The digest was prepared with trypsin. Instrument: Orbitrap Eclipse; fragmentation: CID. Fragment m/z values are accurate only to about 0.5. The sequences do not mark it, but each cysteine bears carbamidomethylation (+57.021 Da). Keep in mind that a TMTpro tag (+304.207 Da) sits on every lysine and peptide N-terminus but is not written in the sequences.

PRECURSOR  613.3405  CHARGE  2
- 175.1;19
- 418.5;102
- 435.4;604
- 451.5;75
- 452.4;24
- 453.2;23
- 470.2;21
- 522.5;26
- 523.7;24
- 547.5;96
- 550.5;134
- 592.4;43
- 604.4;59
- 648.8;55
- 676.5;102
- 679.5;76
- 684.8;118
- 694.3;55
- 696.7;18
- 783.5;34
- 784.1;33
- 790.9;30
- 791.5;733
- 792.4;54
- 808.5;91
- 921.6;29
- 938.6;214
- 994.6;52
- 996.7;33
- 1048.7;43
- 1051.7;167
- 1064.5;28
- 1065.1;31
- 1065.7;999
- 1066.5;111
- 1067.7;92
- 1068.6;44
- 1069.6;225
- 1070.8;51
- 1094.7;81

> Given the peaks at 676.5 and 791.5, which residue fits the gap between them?
Gap: 115.0 | Match: aspartate (D) | Residue mass: 115.0

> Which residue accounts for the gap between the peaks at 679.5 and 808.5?
It works out to 129.0, which fits glutamate (E) (residue mass 129.0).

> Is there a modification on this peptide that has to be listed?
Negative.

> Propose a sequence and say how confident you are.
LEEDFIR
Assignment confidence: almost certain

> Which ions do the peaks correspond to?
418.5 b1, 435.4 y3, 547.5 b2, 550.5 y4, 604.4 precursor-H2O^2, 676.5 b3, 679.5 y5, 791.5 b4, 792.4 b4 13C, 808.5 y6, 921.6 b5-NH3, 938.6 b5, 1051.7 b6

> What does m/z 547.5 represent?
The signal at m/z 547.5 is annotated b2: the first 2 residues (LE), charge 1+.

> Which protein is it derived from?
Coactosin-like protein (Cotl1, Q9CQI6), residues 120 to 126.

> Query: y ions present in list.
y3, y4, y5 and y6.